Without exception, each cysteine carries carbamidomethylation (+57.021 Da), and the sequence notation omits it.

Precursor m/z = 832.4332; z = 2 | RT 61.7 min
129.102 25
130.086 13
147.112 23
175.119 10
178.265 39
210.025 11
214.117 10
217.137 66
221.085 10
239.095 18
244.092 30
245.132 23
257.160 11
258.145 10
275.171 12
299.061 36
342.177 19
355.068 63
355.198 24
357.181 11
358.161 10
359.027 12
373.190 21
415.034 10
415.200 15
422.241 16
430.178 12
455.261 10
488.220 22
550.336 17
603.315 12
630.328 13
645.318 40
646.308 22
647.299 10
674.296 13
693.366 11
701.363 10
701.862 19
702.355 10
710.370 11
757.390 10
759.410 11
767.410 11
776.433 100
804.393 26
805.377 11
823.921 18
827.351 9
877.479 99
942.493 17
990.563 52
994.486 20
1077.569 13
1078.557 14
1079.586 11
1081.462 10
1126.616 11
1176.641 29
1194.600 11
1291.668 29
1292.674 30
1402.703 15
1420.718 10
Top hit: MLQDWITPEKFQK
Certainty: 0.90
Mass error: +4.7 ppm
Intensity explained: 56%
Bonds covered: 10 of 12
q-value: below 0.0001
Protein match: Glutamyl aminopeptidase (Enpep, P16406)
Taxon: Mus musculus
Residues the ladder does not order: M1-L2, P8-E9
What each peak is:
129.102 25 y1-18
130.086 13 y1-17
147.112 23 y1
175.119 10 none
178.265 39 none
210.025 11 none
214.117 10 none
217.137 66 a2
221.085 10 none
239.095 18 none
244.092 30 internal QD
245.132 23 b2
257.160 11 y2-18
258.145 10 y2-17
275.171 12 y2
299.061 36 none
342.177 19 none
355.068 63 none
355.198 24 internal PEK
357.181 11 none
358.161 10 none
359.027 12 none
373.190 21 b3
415.034 10 none
415.200 15 internal DWI
422.241 16 y3
430.178 12 none
455.261 10 none
488.220 22 b4
550.336 17 y4
603.315 12 none
630.328 13 internal PEKFQ
645.318 40 none
646.308 22 none
647.299 10 none
674.296 13 b5
693.366 11 none
701.363 10 y11-18^2
701.862 19 none
702.355 10 none
710.370 11 y11^2
757.390 10 none
759.410 11 y6-17
767.410 11 none
776.433 100 y6
804.393 26 none
805.377 11 none
823.921 18 parent-17^2
827.351 9 none
877.479 99 y7
942.493 17 none
990.563 52 y8
994.486 20 none
1077.569 13 none
1078.557 14 none
1079.586 11 none
1081.462 10 none
1126.616 11 none
1176.641 29 y9
1194.600 11 none
1291.668 29 y10
1292.674 30 y10 isotope
1402.703 15 y11-17
1420.718 10 none
Likely interfering peptide: IDELSLYSVPEGQSK, 2+, precursor 832.92. Ions: 358.161 -> b3 | 645.318 -> y6 | 994.486 -> y9 | 1194.600 -> y11

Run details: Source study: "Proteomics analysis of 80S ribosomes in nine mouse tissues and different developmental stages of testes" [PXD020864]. The sample was taken from Mus musculus. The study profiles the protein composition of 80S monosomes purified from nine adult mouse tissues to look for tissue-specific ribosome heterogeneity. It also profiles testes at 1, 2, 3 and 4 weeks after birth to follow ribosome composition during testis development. Sample conditions: material: kidney; time: adult; extract: 80S ribosome (monosome) proteins. Proteins were digested with trypsin. Spectra from Orbitrap Fusion Lumos, fragmentation method HCD.